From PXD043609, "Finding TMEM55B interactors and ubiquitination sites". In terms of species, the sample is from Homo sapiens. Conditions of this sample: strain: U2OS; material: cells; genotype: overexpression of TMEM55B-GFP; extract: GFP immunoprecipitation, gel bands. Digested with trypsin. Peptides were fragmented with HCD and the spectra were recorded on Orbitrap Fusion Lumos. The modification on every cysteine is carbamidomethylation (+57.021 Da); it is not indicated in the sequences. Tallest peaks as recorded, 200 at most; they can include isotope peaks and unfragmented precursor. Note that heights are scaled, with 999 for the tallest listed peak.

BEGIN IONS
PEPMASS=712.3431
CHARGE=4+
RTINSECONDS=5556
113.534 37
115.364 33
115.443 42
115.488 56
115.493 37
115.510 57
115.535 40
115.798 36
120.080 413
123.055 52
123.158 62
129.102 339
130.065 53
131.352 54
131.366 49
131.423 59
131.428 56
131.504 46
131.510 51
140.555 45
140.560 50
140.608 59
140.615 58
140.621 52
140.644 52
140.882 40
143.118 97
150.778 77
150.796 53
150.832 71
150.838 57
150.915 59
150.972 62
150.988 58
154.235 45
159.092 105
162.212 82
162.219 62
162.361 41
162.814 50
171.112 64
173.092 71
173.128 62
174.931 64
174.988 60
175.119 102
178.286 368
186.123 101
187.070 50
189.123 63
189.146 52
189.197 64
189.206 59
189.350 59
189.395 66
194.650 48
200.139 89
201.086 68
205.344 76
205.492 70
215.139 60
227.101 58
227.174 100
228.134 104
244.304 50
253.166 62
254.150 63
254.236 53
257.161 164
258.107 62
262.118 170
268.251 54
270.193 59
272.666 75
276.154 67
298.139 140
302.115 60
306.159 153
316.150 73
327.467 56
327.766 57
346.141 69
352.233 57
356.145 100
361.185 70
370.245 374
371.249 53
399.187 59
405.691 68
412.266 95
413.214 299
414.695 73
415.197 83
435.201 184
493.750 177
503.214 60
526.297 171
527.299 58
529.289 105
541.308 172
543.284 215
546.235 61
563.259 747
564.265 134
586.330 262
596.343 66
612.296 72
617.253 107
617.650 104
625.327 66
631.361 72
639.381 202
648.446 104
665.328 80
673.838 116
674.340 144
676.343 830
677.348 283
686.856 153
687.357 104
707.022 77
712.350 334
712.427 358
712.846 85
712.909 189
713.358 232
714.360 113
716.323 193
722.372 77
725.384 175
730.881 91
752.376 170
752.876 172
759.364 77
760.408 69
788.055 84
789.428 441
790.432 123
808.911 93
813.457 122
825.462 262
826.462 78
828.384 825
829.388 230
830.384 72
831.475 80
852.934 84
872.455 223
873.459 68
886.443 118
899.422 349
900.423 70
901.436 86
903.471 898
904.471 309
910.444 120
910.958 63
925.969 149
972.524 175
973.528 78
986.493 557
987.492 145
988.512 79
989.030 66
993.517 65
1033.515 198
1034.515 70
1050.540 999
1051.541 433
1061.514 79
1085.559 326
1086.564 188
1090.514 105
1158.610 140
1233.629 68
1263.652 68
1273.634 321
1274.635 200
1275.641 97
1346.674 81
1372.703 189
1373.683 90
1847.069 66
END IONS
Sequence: LRAAEGDDAEDSLMVDWFWLIHEK
Estimated probability: 99%
Theoretical neutral mass: 2845.3381 Da | Share of listed intensity explained: 26% | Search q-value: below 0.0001 | From protein: MICAL-like protein 2 (MICALL2, Q8IY33) | Location: 765-788 | Species: Homo sapiens | Order not fixed by the main ion series: L1-R2, G6-D8, E10-S12, E23-K24
Annotated peaks:
b8 828.384
imm. F 120.080
b9 899.422
y1-H2O 129.102
y9 1273.634
y3 413.214
y6 825.462
b8 iso1 829.388
y5 639.381
y9 iso1 1274.635
y10 1372.703
y7 972.524
y11 2+ iso1 752.876
b5 541.308
y4 526.297
y11 2+ 752.376
y10 2+ 686.856
y8 1158.610
int. DSL-H2O 298.139
imm. W 159.092
y10 2+ iso1 687.357
y9 iso2 1275.641
b4 412.266
y12 2+ 808.911
y14-NH3 2+ 901.436
y7 iso1 973.528
y6 iso1 826.462
b8 2+ 414.695
int. DSL 316.150
b9 iso1 900.423
int. MVD 346.141
b8-H2O 2+ 405.691
y2 276.154
int. AEG 258.107
b2-NH3 253.166
b2 270.193
y4 iso1 527.299